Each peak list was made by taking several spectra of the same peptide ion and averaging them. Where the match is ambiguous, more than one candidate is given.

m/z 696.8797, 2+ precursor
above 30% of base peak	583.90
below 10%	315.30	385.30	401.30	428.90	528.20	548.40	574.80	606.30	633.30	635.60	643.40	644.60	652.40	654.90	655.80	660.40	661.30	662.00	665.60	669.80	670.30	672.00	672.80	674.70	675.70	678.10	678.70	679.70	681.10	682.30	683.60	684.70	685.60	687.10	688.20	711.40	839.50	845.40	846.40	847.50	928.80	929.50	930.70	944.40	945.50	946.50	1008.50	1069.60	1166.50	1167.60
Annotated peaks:
385.30 y3
548.40 y4
583.90 y9^2+
682.30 b6
845.40 b7
846.40 b7 isotope
1008.50 b8
1166.50 y9
1167.60 y9 isotope
Call: LIPTEQYYPLR (near certain, 99%)
Formula: C66H101N15O18
Theoretical neutral mass: 1391.7449 Da
Explained intensity: 57%
Cleavages seen: 4 of 10
Protein's organism: Schizosaccharomyces pombe
Order taken from the database: P3-Q6, P9-R11

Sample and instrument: The sample under study is from Schizosaccharomyces pombe. MS2 fragmentation method: CID. MS2 resolution: low (0.5 m/z tolerance).